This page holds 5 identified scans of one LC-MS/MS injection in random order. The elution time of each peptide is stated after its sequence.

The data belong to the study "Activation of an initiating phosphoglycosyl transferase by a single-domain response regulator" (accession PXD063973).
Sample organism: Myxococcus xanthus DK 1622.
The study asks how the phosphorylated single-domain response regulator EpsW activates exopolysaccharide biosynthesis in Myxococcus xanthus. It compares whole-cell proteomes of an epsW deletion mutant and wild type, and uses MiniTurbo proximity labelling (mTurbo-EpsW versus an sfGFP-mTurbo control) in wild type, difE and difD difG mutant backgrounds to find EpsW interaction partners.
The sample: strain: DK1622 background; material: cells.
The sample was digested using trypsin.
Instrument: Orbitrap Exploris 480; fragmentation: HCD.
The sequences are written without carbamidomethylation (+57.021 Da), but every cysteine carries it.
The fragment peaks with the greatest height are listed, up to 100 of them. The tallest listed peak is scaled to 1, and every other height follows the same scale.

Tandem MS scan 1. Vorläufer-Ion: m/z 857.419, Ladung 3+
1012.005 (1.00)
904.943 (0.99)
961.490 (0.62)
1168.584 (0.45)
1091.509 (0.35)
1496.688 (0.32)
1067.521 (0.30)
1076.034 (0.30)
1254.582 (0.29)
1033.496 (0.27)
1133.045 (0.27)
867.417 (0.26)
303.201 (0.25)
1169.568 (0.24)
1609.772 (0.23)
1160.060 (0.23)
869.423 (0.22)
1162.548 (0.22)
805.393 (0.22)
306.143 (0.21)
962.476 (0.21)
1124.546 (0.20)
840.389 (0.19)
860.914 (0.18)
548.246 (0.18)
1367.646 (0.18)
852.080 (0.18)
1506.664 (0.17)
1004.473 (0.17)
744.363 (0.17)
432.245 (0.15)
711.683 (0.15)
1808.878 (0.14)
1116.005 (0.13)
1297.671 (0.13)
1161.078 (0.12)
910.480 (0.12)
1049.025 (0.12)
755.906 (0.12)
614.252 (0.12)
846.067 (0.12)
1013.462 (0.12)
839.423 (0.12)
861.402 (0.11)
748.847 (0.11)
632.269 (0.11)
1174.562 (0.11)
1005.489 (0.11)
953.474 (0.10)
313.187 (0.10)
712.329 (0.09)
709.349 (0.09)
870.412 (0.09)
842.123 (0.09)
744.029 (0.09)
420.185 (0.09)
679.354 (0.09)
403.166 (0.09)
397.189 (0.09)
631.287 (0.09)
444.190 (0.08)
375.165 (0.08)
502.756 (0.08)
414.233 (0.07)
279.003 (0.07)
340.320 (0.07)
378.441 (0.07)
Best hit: SFANQTIAQIELYSHSANYEVGK
Reliability: very high
Fragment assignments:
303.201 → y3
306.143 → b3
313.187 → int. IAQ
403.166 → b4-NH3
414.233 → y4-H2O
420.185 → b4
432.245 → y4
548.246 → b5
631.287 → b6-H2O
632.269 → b6-NH3
709.349 → y6
744.363 → b7-H2O
748.847 → y13^2+
805.393 → y14^2+
860.914 → y15-NH3^2+
867.417 → y8
869.423 → y15^2+
904.943 → y16^2+
1004.473 → y9
1012.005 → y18^2+
1067.521 → y19-NH3^2+
1076.034 → y19^2+
1091.509 → y10
1124.546 → y20-NH3^2+
1133.045 → y20^2+
1160.060 → y21-NH3^2+
1168.584 → y21^2+
1254.582 → y11
1367.646 → y12
1496.688 → y13
1609.772 → y14
1808.878 → y16
Eluted at 31.1 min

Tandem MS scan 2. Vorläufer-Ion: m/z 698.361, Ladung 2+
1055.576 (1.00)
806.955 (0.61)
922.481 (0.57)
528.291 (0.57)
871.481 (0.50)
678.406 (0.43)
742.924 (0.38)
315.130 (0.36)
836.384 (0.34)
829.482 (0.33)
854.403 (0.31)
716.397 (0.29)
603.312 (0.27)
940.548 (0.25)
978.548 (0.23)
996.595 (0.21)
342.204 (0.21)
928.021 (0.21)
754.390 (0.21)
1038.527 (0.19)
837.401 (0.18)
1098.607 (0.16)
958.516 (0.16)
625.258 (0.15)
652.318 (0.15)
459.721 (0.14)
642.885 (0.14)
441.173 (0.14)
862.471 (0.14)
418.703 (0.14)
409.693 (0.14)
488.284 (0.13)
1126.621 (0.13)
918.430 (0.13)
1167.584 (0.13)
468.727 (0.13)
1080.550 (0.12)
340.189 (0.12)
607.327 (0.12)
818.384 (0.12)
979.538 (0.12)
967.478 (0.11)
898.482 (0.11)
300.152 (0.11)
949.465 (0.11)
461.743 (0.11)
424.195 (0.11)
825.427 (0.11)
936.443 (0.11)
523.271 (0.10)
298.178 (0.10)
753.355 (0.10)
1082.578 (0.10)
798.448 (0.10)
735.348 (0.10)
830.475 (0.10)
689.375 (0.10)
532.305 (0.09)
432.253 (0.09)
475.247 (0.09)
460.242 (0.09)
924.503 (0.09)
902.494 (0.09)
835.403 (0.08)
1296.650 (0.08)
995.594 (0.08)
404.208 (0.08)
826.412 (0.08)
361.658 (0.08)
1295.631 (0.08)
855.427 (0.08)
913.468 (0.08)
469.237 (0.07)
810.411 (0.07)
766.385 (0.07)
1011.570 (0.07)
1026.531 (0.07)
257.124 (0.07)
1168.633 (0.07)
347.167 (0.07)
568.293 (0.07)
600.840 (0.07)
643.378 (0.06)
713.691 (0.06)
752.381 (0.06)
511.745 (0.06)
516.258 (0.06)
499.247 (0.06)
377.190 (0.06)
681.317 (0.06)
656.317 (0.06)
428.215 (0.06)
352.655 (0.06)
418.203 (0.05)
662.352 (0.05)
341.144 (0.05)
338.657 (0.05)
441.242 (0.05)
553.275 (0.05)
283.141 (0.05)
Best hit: TAHNVETTLAPEL
Reliability: very high
Fragment assignments:
340.189 → y3-H2O
418.703 → b8-H2O^2+
424.195 → b4
475.247 → b9-H2O^2+
523.271 → b5
568.293 → b11^2+
603.312 → y11-H2O^2+
643.378 → y6
652.318 → b6
735.348 → b7-H2O
753.355 → b7
826.412 → a8
836.384 → b8-H2O
854.403 → b8
949.465 → b9-H2O
967.478 → b9
1038.527 → b10
Eluted at 33.4 min

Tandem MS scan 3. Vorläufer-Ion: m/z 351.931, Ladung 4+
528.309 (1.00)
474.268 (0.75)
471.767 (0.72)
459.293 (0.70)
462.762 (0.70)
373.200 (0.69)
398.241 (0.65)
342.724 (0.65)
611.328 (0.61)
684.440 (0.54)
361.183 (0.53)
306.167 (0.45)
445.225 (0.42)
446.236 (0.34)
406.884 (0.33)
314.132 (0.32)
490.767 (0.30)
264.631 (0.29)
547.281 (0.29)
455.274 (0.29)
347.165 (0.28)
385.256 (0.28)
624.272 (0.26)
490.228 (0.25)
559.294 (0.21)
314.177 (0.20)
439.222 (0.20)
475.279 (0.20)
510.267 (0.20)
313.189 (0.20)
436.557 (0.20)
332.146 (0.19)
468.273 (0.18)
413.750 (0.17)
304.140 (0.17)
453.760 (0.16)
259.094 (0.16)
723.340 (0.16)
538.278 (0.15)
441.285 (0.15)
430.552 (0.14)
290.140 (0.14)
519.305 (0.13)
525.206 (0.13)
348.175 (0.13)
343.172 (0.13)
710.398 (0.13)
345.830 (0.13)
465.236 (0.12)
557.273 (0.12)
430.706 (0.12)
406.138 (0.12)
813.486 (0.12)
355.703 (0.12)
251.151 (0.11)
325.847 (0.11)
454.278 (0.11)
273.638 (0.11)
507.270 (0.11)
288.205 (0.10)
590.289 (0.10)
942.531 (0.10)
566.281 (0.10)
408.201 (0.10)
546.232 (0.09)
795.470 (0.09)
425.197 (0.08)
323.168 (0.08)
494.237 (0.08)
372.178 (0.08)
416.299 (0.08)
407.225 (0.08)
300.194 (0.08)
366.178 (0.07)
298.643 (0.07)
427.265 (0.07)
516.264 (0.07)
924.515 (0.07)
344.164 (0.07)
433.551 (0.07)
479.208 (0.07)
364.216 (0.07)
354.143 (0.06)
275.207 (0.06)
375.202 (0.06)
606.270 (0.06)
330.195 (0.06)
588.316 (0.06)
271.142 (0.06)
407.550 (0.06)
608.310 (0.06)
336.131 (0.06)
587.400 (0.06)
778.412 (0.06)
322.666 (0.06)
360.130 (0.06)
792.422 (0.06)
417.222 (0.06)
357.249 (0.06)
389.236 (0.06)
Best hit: ADTHGNVVHLGER
Reliability: very high
Fragment assignments:
271.142 → int. GNV
306.167 → y5^2+
313.189 → int. NVV
336.131 → int. DTH-H2O
343.172 → y3-H2O
354.143 → int. DTH
355.703 → y6^2+
361.183 → y3
373.200 → y10^3+
406.884 → y11^3+
408.201 → int. HGNV
445.225 → y12^3+
474.268 → y4
490.767 → y9^2+
559.294 → y10^2+
611.328 → y5
710.398 → y6
Eluted at 11.6 min

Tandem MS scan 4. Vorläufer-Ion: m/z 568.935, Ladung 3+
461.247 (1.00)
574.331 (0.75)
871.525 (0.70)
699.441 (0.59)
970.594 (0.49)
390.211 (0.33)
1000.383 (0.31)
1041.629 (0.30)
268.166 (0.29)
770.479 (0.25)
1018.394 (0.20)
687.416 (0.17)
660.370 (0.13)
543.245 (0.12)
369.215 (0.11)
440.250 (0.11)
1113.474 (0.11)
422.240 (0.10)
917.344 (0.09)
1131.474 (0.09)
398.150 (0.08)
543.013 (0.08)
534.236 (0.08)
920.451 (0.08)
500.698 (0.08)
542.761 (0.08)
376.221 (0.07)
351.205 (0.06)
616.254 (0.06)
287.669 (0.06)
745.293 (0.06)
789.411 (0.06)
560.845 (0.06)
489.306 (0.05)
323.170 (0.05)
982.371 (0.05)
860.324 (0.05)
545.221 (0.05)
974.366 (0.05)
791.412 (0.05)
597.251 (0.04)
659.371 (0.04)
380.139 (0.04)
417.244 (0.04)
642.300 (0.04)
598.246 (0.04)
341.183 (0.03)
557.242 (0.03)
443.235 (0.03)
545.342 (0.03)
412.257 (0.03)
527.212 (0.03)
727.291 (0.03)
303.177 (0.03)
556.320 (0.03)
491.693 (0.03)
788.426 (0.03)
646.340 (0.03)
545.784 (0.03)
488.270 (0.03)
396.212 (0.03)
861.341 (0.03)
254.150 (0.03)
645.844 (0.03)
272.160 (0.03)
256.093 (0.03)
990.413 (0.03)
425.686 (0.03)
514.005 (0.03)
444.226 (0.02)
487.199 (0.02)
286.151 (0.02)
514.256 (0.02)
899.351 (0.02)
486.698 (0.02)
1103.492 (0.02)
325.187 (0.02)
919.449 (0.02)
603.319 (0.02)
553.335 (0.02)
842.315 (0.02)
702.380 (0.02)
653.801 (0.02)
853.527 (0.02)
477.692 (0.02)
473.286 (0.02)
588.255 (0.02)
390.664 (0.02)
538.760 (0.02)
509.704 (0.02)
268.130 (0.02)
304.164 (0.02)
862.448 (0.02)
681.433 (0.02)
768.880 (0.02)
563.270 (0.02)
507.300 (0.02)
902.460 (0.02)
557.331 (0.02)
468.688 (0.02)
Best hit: EMHFAEDGTLLASQR
Reliability: high
Fragment assignments:
254.150 → int. GTL-H2O
272.160 → int. GTL
286.151 → y2-NH3
287.669 → y5^2+
303.177 → y2
380.139 → b3-H2O
390.211 → y3
398.150 → b3
443.235 → y4-H2O
444.226 → y4-NH3
461.247 → y4
500.698 → b9-H2O^2+
509.704 → b9^2+
527.212 → b4-H2O
545.221 → b4
556.320 → y5-H2O
557.242 → b10-H2O^2+
563.270 → p-NH3^3+
574.331 → y5
598.246 → b5-H2O
616.254 → b5
687.416 → y6
727.291 → b6-H2O
745.293 → b6
842.315 → b7-H2O
860.324 → b7
917.344 → b8
1000.383 → b9-H2O
1018.394 → b9
1113.474 → b10-H2O
1131.474 → b10
Eluted at 22.7 min

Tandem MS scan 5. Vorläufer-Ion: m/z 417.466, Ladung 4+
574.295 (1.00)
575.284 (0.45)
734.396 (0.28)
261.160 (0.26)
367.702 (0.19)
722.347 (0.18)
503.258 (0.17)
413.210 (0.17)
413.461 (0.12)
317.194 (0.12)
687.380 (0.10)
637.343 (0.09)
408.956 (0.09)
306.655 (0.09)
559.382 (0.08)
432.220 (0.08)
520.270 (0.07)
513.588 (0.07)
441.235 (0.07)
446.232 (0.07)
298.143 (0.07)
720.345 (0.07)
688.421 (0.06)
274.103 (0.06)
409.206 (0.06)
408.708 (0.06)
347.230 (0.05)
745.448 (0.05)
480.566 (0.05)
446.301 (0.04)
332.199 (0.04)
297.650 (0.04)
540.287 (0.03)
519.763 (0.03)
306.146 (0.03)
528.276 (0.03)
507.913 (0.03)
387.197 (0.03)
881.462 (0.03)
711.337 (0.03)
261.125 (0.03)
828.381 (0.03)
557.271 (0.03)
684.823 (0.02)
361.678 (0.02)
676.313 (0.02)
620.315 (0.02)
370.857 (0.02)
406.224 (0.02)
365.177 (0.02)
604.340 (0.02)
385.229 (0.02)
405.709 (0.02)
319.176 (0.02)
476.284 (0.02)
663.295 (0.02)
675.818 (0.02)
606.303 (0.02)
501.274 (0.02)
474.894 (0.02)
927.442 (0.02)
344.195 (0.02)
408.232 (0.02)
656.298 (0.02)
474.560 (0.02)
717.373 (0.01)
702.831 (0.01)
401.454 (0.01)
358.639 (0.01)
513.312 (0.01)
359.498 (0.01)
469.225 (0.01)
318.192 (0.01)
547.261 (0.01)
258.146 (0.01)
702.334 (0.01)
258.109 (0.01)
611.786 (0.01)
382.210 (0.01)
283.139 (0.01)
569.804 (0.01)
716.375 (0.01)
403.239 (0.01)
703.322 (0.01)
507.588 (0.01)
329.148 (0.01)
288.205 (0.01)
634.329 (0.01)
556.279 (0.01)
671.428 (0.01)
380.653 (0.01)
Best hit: FLANGAIEYLGRLDD
Reliability: very high
Fragment assignments:
261.160 → b2
332.199 → b3
413.210 → p-NH3^4+
413.461 → p-NH3^4+ M+1
446.232 → b4
503.258 → b5
556.279 → b6-H2O
557.271 → b6-NH3
574.295 → b6
575.284 → y5
687.380 → b7
Eluted at 14.9 min